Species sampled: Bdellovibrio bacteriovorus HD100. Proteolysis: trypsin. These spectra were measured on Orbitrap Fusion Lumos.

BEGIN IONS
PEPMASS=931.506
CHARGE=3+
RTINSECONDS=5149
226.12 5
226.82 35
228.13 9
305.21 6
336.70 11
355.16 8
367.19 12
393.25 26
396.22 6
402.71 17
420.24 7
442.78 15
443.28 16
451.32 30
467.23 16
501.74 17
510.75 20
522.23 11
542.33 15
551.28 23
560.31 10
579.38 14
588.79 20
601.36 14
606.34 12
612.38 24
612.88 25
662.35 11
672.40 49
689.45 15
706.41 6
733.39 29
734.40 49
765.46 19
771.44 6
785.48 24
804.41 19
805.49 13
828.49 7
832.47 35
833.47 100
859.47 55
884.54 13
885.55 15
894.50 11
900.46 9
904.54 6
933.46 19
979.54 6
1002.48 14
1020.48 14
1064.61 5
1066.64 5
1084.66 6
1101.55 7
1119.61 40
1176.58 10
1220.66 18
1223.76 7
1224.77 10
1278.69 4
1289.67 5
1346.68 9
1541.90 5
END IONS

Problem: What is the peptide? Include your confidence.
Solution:
1) [TMTpro]-NQDAAESVGLGLLTPQEWQK[TMTpro] - 99%

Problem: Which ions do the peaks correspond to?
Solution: 228.13 is internal-GLG, 305.21 is cleaved tag, 355.16 is internal-PQE, 451.32 is y1, 560.31 is y6(2+), 579.38 is y2, 662.35 is b3, 733.39 is b4, 765.46 is y3, 804.41 is b5, 828.49 is y12-H2O(2+), 894.50 is y4, 933.46 is b6, 1002.48 is b7-H2O, 1020.48 is b7, 1101.55 is b8-H2O, 1119.61 is y6, 1176.58 is b9, 1220.66 is y7, 1289.67 is b10, 1346.68 is b11
Probable co-eluting peptide: [TMTpro]-GPAAALVQAAYYDDVDAALTTDPNEK[TMTpro]K[TMTpro], charge 4, m/z 930.75; its peaks: 601.36 is b4, 672.40 is b5, 785.48 is b6, 1223.76 is y5